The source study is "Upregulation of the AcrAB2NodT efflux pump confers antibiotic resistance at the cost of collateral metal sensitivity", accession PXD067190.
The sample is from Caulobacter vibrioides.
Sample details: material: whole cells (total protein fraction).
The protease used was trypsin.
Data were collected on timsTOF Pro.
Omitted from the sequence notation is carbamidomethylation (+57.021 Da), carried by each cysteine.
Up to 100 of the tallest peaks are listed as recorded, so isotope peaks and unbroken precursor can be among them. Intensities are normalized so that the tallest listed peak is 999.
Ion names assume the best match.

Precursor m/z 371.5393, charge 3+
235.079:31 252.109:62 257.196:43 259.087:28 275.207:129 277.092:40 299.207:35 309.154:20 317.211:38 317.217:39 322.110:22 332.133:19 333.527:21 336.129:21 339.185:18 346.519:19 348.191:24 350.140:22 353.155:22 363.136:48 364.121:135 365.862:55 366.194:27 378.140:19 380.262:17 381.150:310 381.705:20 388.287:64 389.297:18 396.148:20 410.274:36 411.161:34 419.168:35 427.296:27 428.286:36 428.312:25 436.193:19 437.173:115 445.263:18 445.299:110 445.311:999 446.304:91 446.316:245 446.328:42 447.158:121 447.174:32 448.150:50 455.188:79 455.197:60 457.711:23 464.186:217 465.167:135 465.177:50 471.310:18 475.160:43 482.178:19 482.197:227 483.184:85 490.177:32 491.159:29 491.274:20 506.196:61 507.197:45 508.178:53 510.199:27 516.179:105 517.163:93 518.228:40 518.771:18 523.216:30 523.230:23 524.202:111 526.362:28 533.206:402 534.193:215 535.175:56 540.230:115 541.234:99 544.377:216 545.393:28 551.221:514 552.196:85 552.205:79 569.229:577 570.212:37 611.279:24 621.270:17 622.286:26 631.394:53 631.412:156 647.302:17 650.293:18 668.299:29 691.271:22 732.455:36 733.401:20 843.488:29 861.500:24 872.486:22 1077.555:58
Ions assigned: 275.207 -> y2 +KK; 388.287 -> y3 +L; 445.311 -> y4 +G; 544.377 -> y5 +V; 631.412 -> y6 +S; 732.455 -> y7 +T; 861.500 -> y8 +E; 333.527 -> y9+++ +H; 252.109 -> b2 +NH; 381.150 -> b3 +E; 482.197 -> b4 +T; 569.229 -> b5 +S; 668.299 -> b6 +V; 257.196 -> y2-H2O; 428.286 -> y4-NH3; 843.488 -> y8-H2O; 491.274 -> y9-NH3++; 235.079 -> b2-NH3; 363.136 -> b3-H2O; 364.121 -> b3-NH3; 464.186 -> b4-H2O; 465.177 -> b4-NH3; 551.221 -> b5-H2O; 552.205 -> b5-NH3; 650.293 -> b6-H2O; 353.155 -> a3; 541.234 -> a5; 365.862 -> precursor-NH3+++; 299.207 -> GLK internal; 455.188 -> HETS internal; 366.194 -> precursor-NH3+++ isotope; 446.316 -> y4 isotope
Suggested sequence: NHETSVGLKK
Probability: 99%
Modified residues: none
Source protein: Large ribosomal subunit protein bL25 (rplY, Q9AAV8)
Organism: Caulobacter vibrioides